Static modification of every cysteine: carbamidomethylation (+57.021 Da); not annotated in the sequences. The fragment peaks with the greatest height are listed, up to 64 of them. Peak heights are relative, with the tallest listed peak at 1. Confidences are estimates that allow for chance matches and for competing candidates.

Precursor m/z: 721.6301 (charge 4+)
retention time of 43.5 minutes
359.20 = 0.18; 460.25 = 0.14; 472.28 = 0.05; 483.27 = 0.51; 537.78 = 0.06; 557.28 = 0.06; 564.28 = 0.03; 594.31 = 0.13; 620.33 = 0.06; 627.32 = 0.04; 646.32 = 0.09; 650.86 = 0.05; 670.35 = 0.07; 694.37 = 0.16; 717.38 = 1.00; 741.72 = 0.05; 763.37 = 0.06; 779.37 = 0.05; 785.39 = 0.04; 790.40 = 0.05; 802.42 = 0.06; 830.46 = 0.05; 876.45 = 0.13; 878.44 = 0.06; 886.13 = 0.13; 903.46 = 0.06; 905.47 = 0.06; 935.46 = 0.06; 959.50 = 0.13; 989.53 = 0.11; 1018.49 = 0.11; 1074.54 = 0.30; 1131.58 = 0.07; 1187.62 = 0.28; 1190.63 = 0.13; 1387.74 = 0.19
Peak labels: 359.20 = y6(2+), 483.27 = y4, 537.78 = y9(2+), 594.31 = y10(2+), 620.33 = y5, 650.86 = y11(2+), 694.37 = y12(2+), 717.38 = y6, 790.40 = y20(3+), 830.46 = y7, 886.13 = y23(3+), 905.47 = b16(2+), 959.50 = y8, 1074.54 = y9, 1187.62 = y10, 1387.74 = y12
Peptide: LNSSIFTEKSEFLSLLDEIPHPPNR 90%
Modifications: none
Precursor mass error: +3.4 ppm
Matched intensity: 70%
Cleavages seen: 11 of 24
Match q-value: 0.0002
Protein match: Pentatricopeptide repeat-containing protein At5g46580, chloroplastic (At5g46580, Q9LS25)
Protein positions: 129-153
Taxon: Arabidopsis thaliana
Neutral mass: 2882.491 Da

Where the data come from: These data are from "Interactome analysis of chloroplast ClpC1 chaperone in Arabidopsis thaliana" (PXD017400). Species sampled: Arabidopsis thaliana. The sample: material: rosette leaf, StrepTactin affinity eluate. The protease here was trypsin. Acquisition was done on Q Exactive.